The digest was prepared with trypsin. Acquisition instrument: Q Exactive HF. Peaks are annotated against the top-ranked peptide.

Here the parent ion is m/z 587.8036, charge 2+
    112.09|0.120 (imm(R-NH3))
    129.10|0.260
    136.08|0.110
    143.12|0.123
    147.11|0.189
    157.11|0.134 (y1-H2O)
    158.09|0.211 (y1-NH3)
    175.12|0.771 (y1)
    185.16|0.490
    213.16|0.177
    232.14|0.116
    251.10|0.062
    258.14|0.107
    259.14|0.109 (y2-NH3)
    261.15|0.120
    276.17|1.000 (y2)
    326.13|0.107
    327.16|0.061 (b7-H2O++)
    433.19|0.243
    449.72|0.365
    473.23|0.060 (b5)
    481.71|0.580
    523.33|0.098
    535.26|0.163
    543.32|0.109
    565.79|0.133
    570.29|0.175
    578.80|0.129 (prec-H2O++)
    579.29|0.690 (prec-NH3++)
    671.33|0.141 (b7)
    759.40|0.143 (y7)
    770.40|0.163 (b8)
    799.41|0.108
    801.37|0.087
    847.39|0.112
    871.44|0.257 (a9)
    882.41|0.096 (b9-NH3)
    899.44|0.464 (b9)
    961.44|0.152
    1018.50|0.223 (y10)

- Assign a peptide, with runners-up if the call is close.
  {"RGCVGPTVETR": "99%"}

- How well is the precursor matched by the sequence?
  Error +0.2 ppm vs. calculated m/z 587.8035.